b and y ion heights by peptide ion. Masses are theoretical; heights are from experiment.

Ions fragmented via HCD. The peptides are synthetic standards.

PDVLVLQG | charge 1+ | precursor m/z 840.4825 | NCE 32
1. peak_mz = 204.098 | height = 0.06 | id = y(2)
2. peak_mz = 213.087 | height = 0.31 | id = b(2)
3. peak_mz = 312.155 | height = 1.00 | id = b(3)
4. peak_mz = 317.182 | height = 0.04 | id = y(3)
5. peak_mz = 416.250 | height = 0.02 | id = y(4)
6. peak_mz = 425.239 | height = 0.84 | id = b(4)
7. peak_mz = 524.308 | height = 0.43 | id = b(5)
8. peak_mz = 637.392 | height = 0.12 | id = b(6)
9. peak_mz = 765.451 | height = 0.02 | id = b(7)

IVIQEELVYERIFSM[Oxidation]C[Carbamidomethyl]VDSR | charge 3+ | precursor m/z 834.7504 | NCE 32
1. peak_mz = 175.119 | height = 0.07 | id = y(1)
2. peak_mz = 213.160 | height = 0.98 | id = b(2)
3. peak_mz = 262.151 | height = 1.00 | id = y(2)
4. peak_mz = 326.244 | height = 0.09 | id = b(3)
5. peak_mz = 377.178 | height = 0.03 | id = y(3)
6. peak_mz = 454.302 | height = 0.05 | id = b(4)
7. peak_mz = 583.345 | height = 0.02 | id = b(5)
8. peak_mz = 636.277 | height = 0.04 | id = y(5)
9. peak_mz = 643.803 | height = 0.05 | id = y(10)^2
10. peak_mz = 708.324 | height = 0.08 | id = y(11)^2
11. peak_mz = 712.388 | height = 0.08 | id = b(6)
12. peak_mz = 789.856 | height = 0.32 | id = y(12)^2
13. peak_mz = 825.472 | height = 0.02 | id = b(7)
14. peak_mz = 839.390 | height = 0.26 | id = y(13)^2
15. peak_mz = 870.344 | height = 0.03 | id = y(7)
16. peak_mz = 895.932 | height = 0.27 | id = y(14)^2
17. peak_mz = 960.453 | height = 0.33 | id = y(15)^2
18. peak_mz = 1017.413 | height = 0.05 | id = y(8)
19. peak_mz = 1024.974 | height = 0.71 | id = y(16)^2
20. peak_mz = 1089.004 | height = 0.51 | id = y(17)^2
21. peak_mz = 1145.546 | height = 0.63 | id = y(18)^2
22. peak_mz = 1195.080 | height = 0.08 | id = y(19)^2

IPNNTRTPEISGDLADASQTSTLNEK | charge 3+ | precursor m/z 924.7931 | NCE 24
1. peak_mz = 147.113 | height = 0.11 | id = y(1)
2. peak_mz = 390.198 | height = 0.22 | id = y(3)
3. peak_mz = 503.282 | height = 0.11 | id = y(4)
4. peak_mz = 512.265 | height = 0.22 | id = b(9)^2
5. peak_mz = 568.807 | height = 0.11 | id = b(10)^2
6. peak_mz = 691.362 | height = 0.22 | id = y(6)
7. peak_mz = 698.347 | height = 1.00 | id = b(13)^2
8. peak_mz = 754.889 | height = 0.44 | id = b(14)^2
9. peak_mz = 790.407 | height = 0.44 | id = b(15)^2
10. peak_mz = 792.410 | height = 0.33 | id = y(7)
11. peak_mz = 847.921 | height = 0.67 | id = b(16)^2
12. peak_mz = 883.439 | height = 0.33 | id = b(17)^2
13. peak_mz = 920.468 | height = 0.33 | id = y(8)
14. peak_mz = 926.955 | height = 0.11 | id = b(18)^2
15. peak_mz = 1007.500 | height = 0.78 | id = y(9)
16. peak_mz = 1078.537 | height = 0.44 | id = y(10)
17. peak_mz = 1193.564 | height = 0.89 | id = y(11)
18. peak_mz = 1264.602 | height = 0.44 | id = y(12)
19. peak_mz = 1281.618 | height = 0.11 | id = y(24)^2
20. peak_mz = 1377.686 | height = 0.11 | id = y(13)

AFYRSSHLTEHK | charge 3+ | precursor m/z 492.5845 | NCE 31
1. peak_mz = 147.113 | height = 0.50 | id = y(1)
2. peak_mz = 219.113 | height = 0.12 | id = b(2)
3. peak_mz = 284.172 | height = 0.62 | id = y(2)
4. peak_mz = 314.177 | height = 0.05 | id = y(5)^2
5. peak_mz = 382.706 | height = 0.14 | id = y(6)^2
6. peak_mz = 413.214 | height = 0.11 | id = y(3)
7. peak_mz = 425.204 | height = 1.00 | id = b(7)^2
8. peak_mz = 481.746 | height = 0.27 | id = b(8)^2
9. peak_mz = 514.262 | height = 0.75 | id = y(4)
10. peak_mz = 532.270 | height = 0.29 | id = b(9)^2
11. peak_mz = 538.277 | height = 0.04 | id = b(4)
12. peak_mz = 596.791 | height = 0.59 | id = b(10)^2
13. peak_mz = 625.309 | height = 0.07 | id = b(5)
14. peak_mz = 627.346 | height = 0.66 | id = y(5)
15. peak_mz = 629.320 | height = 0.88 | id = y(10)^2
16. peak_mz = 665.320 | height = 0.38 | id = b(11)^2
17. peak_mz = 702.855 | height = 0.45 | id = y(11)^2
18. peak_mz = 712.341 | height = 0.54 | id = b(6)
19. peak_mz = 764.405 | height = 0.07 | id = y(6)
20. peak_mz = 849.400 | height = 0.66 | id = b(7)
21. peak_mz = 938.469 | height = 0.05 | id = y(8)
22. peak_mz = 962.484 | height = 0.12 | id = b(8)
23. peak_mz = 1063.532 | height = 0.09 | id = b(9)
24. peak_mz = 1192.575 | height = 0.39 | id = b(10)

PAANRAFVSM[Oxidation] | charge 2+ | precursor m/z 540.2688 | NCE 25
1. peak_mz = 166.053 | height = 0.44 | id = y(1)
2. peak_mz = 169.097 | height = 0.22 | id = b(2)
3. peak_mz = 240.134 | height = 0.06 | id = b(3)
4. peak_mz = 253.085 | height = 0.91 | id = y(2)
5. peak_mz = 352.154 | height = 0.18 | id = y(3)
6. peak_mz = 364.696 | height = 0.09 | id = b(7)^2
7. peak_mz = 414.230 | height = 0.17 | id = b(8)^2
8. peak_mz = 457.746 | height = 0.20 | id = b(9)^2
9. peak_mz = 510.278 | height = 0.07 | id = b(5)
10. peak_mz = 570.259 | height = 0.03 | id = y(5)
11. peak_mz = 581.315 | height = 0.09 | id = b(6)
12. peak_mz = 726.360 | height = 0.03 | id = y(6)
13. peak_mz = 728.384 | height = 0.33 | id = b(7)
14. peak_mz = 827.452 | height = 1.00 | id = b(8)
15. peak_mz = 840.403 | height = 0.12 | id = y(7)
16. peak_mz = 911.440 | height = 0.44 | id = y(8)
17. peak_mz = 914.484 | height = 0.38 | id = b(9)
18. peak_mz = 982.477 | height = 0.30 | id = y(9)

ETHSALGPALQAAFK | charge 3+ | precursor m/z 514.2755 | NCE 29
1. peak_mz = 147.113 | height = 0.16 | id = y(1)
2. peak_mz = 282.661 | height = 0.01 | id = y(5)^2
3. peak_mz = 294.181 | height = 0.23 | id = y(2)
4. peak_mz = 339.203 | height = 0.10 | id = y(6)^2
5. peak_mz = 348.669 | height = 0.04 | id = b(7)^2
6. peak_mz = 365.218 | height = 0.16 | id = y(3)
7. peak_mz = 368.156 | height = 0.04 | id = b(3)
8. peak_mz = 397.196 | height = 0.20 | id = b(8)^2
9. peak_mz = 423.248 | height = 0.89 | id = y(8)^2
10. peak_mz = 432.714 | height = 0.11 | id = b(9)^2
11. peak_mz = 436.255 | height = 0.41 | id = y(4)
12. peak_mz = 451.758 | height = 0.12 | id = y(9)^2
13. peak_mz = 455.188 | height = 0.10 | id = b(4)
14. peak_mz = 489.256 | height = 0.04 | id = b(10)^2
15. peak_mz = 526.226 | height = 0.25 | id = b(5)
16. peak_mz = 553.285 | height = 0.02 | id = b(11)^2
17. peak_mz = 564.314 | height = 0.59 | id = y(5)
18. peak_mz = 639.310 | height = 0.24 | id = b(6)
19. peak_mz = 677.398 | height = 0.85 | id = y(6)
20. peak_mz = 696.331 | height = 1.00 | id = b(7)
21. peak_mz = 748.435 | height = 0.73 | id = y(7)
22. peak_mz = 845.488 | height = 0.21 | id = y(8)
23. peak_mz = 864.421 | height = 0.47 | id = b(9)
24. peak_mz = 902.509 | height = 0.09 | id = y(9)
25. peak_mz = 977.505 | height = 0.06 | id = b(10)

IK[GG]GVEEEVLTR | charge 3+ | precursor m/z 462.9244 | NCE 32
1. peak_mz = 175.119 | height = 0.19 | id = y(1)
2. peak_mz = 195.129 | height = 0.04 | id = y(3)^2
3. peak_mz = 244.663 | height = 0.02 | id = y(4)^2
4. peak_mz = 276.167 | height = 0.40 | id = y(2)
5. peak_mz = 321.184 | height = 0.02 | id = b(5)^2
6. peak_mz = 356.229 | height = 0.06 | id = b(2)
7. peak_mz = 389.251 | height = 1.00 | id = y(3)
8. peak_mz = 413.251 | height = 0.03 | id = b(3)
9. peak_mz = 450.227 | height = 0.01 | id = b(7)^2
10. peak_mz = 488.319 | height = 0.67 | id = y(4)
11. peak_mz = 512.319 | height = 0.17 | id = b(4)
12. peak_mz = 617.362 | height = 0.31 | id = y(5)
13. peak_mz = 641.362 | height = 0.21 | id = b(5)
14. peak_mz = 746.404 | height = 0.12 | id = y(6)
15. peak_mz = 770.404 | height = 0.19 | id = b(6)
16. peak_mz = 875.447 | height = 0.02 | id = y(7)
17. peak_mz = 899.447 | height = 0.18 | id = b(7)
18. peak_mz = 998.515 | height = 0.02 | id = b(8)

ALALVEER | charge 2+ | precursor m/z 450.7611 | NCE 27
1. peak_mz = 175.119 | height = 0.04 | id = y(1)
2. peak_mz = 185.128 | height = 0.51 | id = b(2)
3. peak_mz = 256.166 | height = 0.27 | id = b(3)
4. peak_mz = 266.640 | height = 0.01 | id = y(4)^2
5. peak_mz = 304.162 | height = 0.10 | id = y(2)
6. peak_mz = 323.182 | height = 0.02 | id = y(5)^2
7. peak_mz = 358.701 | height = 0.02 | id = y(6)^2
8. peak_mz = 369.250 | height = 0.04 | id = b(4)
9. peak_mz = 433.204 | height = 0.16 | id = y(3)
10. peak_mz = 532.273 | height = 0.47 | id = y(4)
11. peak_mz = 645.357 | height = 0.38 | id = y(5)
12. peak_mz = 716.394 | height = 1.00 | id = y(6)
13. peak_mz = 829.478 | height = 0.02 | id = y(7)

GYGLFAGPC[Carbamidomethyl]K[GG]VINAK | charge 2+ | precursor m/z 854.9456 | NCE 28
1. peak_mz = 147.113 | height = 0.07 | id = y(1)
2. peak_mz = 218.150 | height = 0.09 | id = y(2)
3. peak_mz = 221.092 | height = 0.05 | id = b(2)
4. peak_mz = 278.114 | height = 0.48 | id = b(3)
5. peak_mz = 332.193 | height = 0.17 | id = y(3)
6. peak_mz = 391.198 | height = 0.14 | id = b(4)
7. peak_mz = 445.277 | height = 0.16 | id = y(4)
8. peak_mz = 522.287 | height = 0.12 | id = y(8)^2
9. peak_mz = 538.266 | height = 0.06 | id = b(5)
10. peak_mz = 544.345 | height = 0.07 | id = y(5)
11. peak_mz = 550.798 | height = 0.20 | id = y(9)^2
12. peak_mz = 586.316 | height = 0.13 | id = y(10)^2
13. peak_mz = 609.303 | height = 0.10 | id = b(6)
14. peak_mz = 632.811 | height = 0.03 | id = b(11)^2
15. peak_mz = 659.850 | height = 0.27 | id = y(11)^2
16. peak_mz = 666.325 | height = 0.04 | id = b(7)
17. peak_mz = 716.392 | height = 0.04 | id = y(12)^2
18. peak_mz = 744.903 | height = 0.17 | id = y(13)^2
19. peak_mz = 786.483 | height = 0.04 | id = y(6)
20. peak_mz = 826.435 | height = 0.07 | id = y(14)^2
21. peak_mz = 1043.567 | height = 0.45 | id = y(8)
22. peak_mz = 1100.588 | height = 1.00 | id = y(9)
23. peak_mz = 1165.546 | height = 0.05 | id = b(10)
24. peak_mz = 1171.625 | height = 0.67 | id = y(10)
25. peak_mz = 1264.614 | height = 0.07 | id = b(11)
26. peak_mz = 1318.694 | height = 0.38 | id = y(11)
27. peak_mz = 1377.698 | height = 0.04 | id = b(12)

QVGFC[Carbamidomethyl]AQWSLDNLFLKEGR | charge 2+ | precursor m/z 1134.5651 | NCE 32
1. peak_mz = 175.119 | height = 0.10 | id = y(1)
2. peak_mz = 228.134 | height = 0.16 | id = b(2)
3. peak_mz = 232.140 | height = 0.50 | id = y(2)
4. peak_mz = 285.156 | height = 0.14 | id = b(3)
5. peak_mz = 361.183 | height = 0.58 | id = y(3)
6. peak_mz = 489.278 | height = 0.64 | id = y(4)
7. peak_mz = 546.296 | height = 0.10 | id = y(9)^2
8. peak_mz = 592.255 | height = 0.10 | id = b(5)
9. peak_mz = 602.362 | height = 0.43 | id = y(5)
10. peak_mz = 663.292 | height = 0.15 | id = b(6)
11. peak_mz = 739.394 | height = 0.04 | id = y(12)^2
12. peak_mz = 749.430 | height = 0.40 | id = y(6)
13. peak_mz = 791.350 | height = 0.10 | id = b(7)
14. peak_mz = 838.941 | height = 0.09 | id = y(14)^2
15. peak_mz = 862.515 | height = 0.17 | id = y(7)
16. peak_mz = 918.957 | height = 0.17 | id = y(15)^2
17. peak_mz = 976.557 | height = 0.76 | id = y(8)
18. peak_mz = 992.491 | height = 0.13 | id = y(16)^2
19. peak_mz = 1021.002 | height = 0.43 | id = y(17)^2
20. peak_mz = 1047.509 | height = 0.11 | id = b(18)^2
21. peak_mz = 1070.536 | height = 0.20 | id = y(18)^2
22. peak_mz = 1091.584 | height = 0.45 | id = y(9)
23. peak_mz = 1204.668 | height = 0.32 | id = y(10)
24. peak_mz = 1291.700 | height = 1.00 | id = y(11)
25. peak_mz = 1477.780 | height = 0.53 | id = y(12)
26. peak_mz = 1605.838 | height = 0.12 | id = y(13)
27. peak_mz = 1676.875 | height = 0.14 | id = y(14)
28. peak_mz = 1836.906 | height = 0.04 | id = y(15)

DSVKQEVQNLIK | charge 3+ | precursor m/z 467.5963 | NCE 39
1. peak_mz = 147.113 | height = 1.00 | id = y(1)
2. peak_mz = 203.066 | height = 0.14 | id = b(2)
3. peak_mz = 244.166 | height = 0.05 | id = y(4)^2
4. peak_mz = 260.197 | height = 0.33 | id = y(2)
5. peak_mz = 373.281 | height = 0.06 | id = y(3)
6. peak_mz = 430.230 | height = 0.03 | id = b(4)
7. peak_mz = 487.324 | height = 0.12 | id = y(4)
8. peak_mz = 558.288 | height = 0.12 | id = b(5)
9. peak_mz = 615.382 | height = 0.13 | id = y(5)
10. peak_mz = 687.331 | height = 0.15 | id = b(6)
11. peak_mz = 843.493 | height = 0.03 | id = y(7)
12. peak_mz = 971.552 | height = 0.05 | id = y(8)

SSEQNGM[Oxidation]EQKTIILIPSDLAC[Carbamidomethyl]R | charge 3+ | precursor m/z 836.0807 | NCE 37
1. peak_mz = 175.071 | height = 0.03 | id = b(2)
2. peak_mz = 175.119 | height = 0.11 | id = y(1)
3. peak_mz = 304.114 | height = 0.02 | id = b(3)
4. peak_mz = 406.187 | height = 0.03 | id = y(3)
5. peak_mz = 409.695 | height = 0.08 | id = y(7)^2
6. peak_mz = 432.173 | height = 0.03 | id = b(4)
7. peak_mz = 519.271 | height = 0.25 | id = y(4)
8. peak_mz = 546.215 | height = 0.02 | id = b(5)
9. peak_mz = 618.762 | height = 0.03 | id = b(11)^2
10. peak_mz = 634.298 | height = 0.06 | id = y(5)
11. peak_mz = 721.330 | height = 0.11 | id = y(6)
12. peak_mz = 818.383 | height = 1.00 | id = y(7)
13. peak_mz = 931.467 | height = 0.14 | id = y(8)
14. peak_mz = 1007.373 | height = 0.03 | id = b(9)
15. peak_mz = 1044.551 | height = 0.13 | id = y(9)
16. peak_mz = 1135.468 | height = 0.02 | id = b(10)
17. peak_mz = 1157.635 | height = 0.09 | id = y(10)
18. peak_mz = 1236.516 | height = 0.03 | id = b(11)
19. peak_mz = 1349.600 | height = 0.03 | id = b(12)
20. peak_mz = 1371.766 | height = 0.02 | id = y(12)
21. peak_mz = 1462.684 | height = 0.01 | id = b(13)